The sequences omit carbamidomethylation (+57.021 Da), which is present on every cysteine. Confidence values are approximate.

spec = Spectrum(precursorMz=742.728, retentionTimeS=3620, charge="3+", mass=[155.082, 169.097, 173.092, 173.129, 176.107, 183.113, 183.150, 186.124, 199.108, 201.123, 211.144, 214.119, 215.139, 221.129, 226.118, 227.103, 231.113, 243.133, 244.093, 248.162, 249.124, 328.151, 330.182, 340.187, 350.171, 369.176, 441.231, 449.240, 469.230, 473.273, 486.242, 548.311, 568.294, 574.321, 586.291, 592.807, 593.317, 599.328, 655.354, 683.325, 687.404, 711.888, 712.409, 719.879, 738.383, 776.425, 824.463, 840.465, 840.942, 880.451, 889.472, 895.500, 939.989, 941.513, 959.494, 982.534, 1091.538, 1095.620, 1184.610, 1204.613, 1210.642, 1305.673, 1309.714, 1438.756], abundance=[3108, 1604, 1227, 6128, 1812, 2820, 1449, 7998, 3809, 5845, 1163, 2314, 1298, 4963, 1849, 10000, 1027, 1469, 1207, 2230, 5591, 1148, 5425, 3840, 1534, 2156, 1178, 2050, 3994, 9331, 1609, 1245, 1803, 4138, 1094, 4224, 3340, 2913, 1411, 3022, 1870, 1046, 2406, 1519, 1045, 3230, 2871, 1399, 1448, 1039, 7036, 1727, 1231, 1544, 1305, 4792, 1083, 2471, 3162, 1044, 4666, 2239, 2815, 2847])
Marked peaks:
248.162  y2
473.273  y4
574.321  y5
687.404  y6
824.463  y7
895.500  y8
982.534  y9
1095.620  y10
548.311  y10(2+)
1210.642  y11
1309.714  y12
655.354  y12(2+)
1438.756  y13
719.879  y13(2+)
776.425  y14(2+)
840.942  y15(2+)
889.472  y16(2+)
939.989  y17(2+)
201.123  b2
449.240  b4
183.113  b2-H2O
330.182  b3-H2O
173.129  a2
199.108  int. TP
215.139  int. IT
221.129  int. TF-CO
226.118  int. PQ
227.103  int. PE
231.113  int. TF-H2O
243.133  int. EI
249.124  int. TF
328.151  int. TPE
340.187  int. PEI
350.171  int. TFT
469.230  int. PEIE
683.325  int. PEIEVD
Top candidate: VTFTPEIEVDISAHITPQTK
Estimated confidence: confident
Chemical formula: C100H160N24O33
Theoretical neutral mass: 2225.1580 Da
Bond coverage: 16 of 19
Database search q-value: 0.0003
From protein: cystathionine gamma-lyase (BJF96_g7760, A0A444RYF6)
Species: Verticillium dahliae
Neutral mass: 2225.162 Da

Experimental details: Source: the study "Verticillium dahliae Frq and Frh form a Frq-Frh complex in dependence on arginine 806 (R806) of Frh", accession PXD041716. The material is from Verticillium dahliae JR2. Proteolytic enzyme: trypsin. Mass spectrometer: Q Exactive HF. Fragmentation method: HCD.